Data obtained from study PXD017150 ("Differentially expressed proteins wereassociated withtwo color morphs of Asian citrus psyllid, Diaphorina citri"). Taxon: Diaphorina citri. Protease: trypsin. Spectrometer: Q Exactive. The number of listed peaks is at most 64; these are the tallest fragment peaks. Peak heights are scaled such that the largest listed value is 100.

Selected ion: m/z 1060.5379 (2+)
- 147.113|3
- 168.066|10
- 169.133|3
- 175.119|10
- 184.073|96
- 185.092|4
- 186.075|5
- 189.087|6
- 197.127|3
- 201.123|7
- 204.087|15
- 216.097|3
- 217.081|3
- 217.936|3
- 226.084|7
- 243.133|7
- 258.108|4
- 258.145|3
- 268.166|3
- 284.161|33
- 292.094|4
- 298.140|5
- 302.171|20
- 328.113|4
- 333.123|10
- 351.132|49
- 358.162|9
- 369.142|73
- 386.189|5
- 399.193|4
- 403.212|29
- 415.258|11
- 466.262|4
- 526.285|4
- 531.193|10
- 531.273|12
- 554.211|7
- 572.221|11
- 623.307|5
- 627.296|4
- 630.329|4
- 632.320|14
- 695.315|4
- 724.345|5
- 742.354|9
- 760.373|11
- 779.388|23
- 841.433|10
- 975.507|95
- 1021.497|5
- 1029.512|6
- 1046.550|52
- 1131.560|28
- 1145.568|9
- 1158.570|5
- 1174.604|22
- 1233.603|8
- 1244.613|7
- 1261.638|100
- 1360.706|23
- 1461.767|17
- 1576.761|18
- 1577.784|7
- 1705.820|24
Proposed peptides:
1. TSIIEDTVSQAPVFTQPMR	very high
Mods: none; Chemical formula: C92H150N24O31S; Calculated monoisotopic mass: 2119.0620 Da; Share of listed intensity explained: 58%; Backbone bonds with an ion: 14 of 18; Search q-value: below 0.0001; Taxon: Diaphorina citri; Observed mass: 2119.061 Da
What each peak is: int(PV-CO) (169.133); y1 (175.119); b2 (189.087); int(PV) (197.127); int(SI) (201.123); int(SQ) (216.097); int(DT) (217.081); int(IE) (243.133); int(APV) (268.166); b3-H2O (284.161); b3 (302.171); int(IED) (358.162); y3-NH3 (386.189); y3 (403.212); b4 (415.258); b5-H2O (526.285); y4 (531.273); y5 (632.320); b7-H2O (742.354); b7 (760.373); y6 (779.388); b8-H2O (841.433); y8 (975.507); y9-NH3 (1029.512); y9 (1046.550); b11 (1145.568); y10 (1174.604); y11-NH3 (1244.613); y11 (1261.638); y12 (1360.706); y13 (1461.767); y15 (1705.820)